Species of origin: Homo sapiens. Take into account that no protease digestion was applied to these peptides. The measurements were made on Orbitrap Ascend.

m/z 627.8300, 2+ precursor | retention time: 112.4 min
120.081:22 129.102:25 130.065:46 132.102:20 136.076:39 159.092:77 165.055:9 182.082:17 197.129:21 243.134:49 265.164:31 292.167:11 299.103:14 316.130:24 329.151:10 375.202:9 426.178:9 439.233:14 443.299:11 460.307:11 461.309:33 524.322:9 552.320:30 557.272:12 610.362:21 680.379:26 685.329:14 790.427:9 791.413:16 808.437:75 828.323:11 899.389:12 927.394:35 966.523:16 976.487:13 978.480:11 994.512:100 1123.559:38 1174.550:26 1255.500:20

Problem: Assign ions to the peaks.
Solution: b7 994.512 | imm. W 159.092 | b6 808.437 | y2-H2O 243.134 | imm. Y 136.076 | b8 1123.559 | b4 552.320 | b5 680.379 | int WE 316.130 | imm. F 120.081 | y1 132.102 | b6-NH3 791.413 | a7 966.523 | b3 439.233 | y5-H2O 685.329 | y4-H2O 557.272 | b2 292.167 | b6-H2O 790.427 | a4 524.322

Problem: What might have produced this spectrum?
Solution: {"KYFLQQWEL": "secure"}

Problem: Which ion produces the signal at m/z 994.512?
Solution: The peak at m/z 994.512 is assigned to b7, which represents the first 7 residues (KYFLQQW), charge 1+.

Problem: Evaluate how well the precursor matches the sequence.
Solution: The calculated m/z comes out at 627.8295, for an error of +0.8 ppm.

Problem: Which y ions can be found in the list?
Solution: y1.

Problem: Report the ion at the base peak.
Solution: At m/z 994.512 the ion is b7, which denotes the first 7 residues (KYFLQQW), charge 1+.